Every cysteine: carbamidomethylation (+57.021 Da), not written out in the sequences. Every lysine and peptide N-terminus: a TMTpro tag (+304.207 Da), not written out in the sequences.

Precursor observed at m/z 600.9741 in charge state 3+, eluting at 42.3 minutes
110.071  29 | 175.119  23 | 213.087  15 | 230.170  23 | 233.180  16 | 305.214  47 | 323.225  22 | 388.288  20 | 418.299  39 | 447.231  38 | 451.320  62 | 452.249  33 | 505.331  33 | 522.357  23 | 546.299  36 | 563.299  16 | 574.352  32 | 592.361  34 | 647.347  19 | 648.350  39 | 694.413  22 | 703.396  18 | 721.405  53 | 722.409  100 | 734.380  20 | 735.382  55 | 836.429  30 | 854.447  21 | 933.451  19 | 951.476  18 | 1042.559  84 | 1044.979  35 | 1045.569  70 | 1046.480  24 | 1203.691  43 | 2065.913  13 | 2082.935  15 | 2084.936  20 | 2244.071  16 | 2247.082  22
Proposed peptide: LSSEMNTSTVNSAR 99%
Precursor error: -0.2 ppm | Share of listed intensity explained: 30% | Bond coverage: 9 of 13 | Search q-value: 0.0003 | Precursor neutral mass: 1799.900 Da | Order not shown by the fragments: M5-T7, N11-A13
Peak identities: 721.405 = b4; 305.214 = intact tag; 418.299 = b1; 447.231 = y4; 546.299 = y5; 592.361 = b3; 505.331 = b2; 574.352 = b3-H2O; 175.119 = y1; 734.380 = y7; 647.347 = y6; 703.396 = b4-H2O

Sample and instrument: Sample origin: Rattus norvegicus. Protein digestion was performed with trypsin. Instrument used: Q Exactive HF.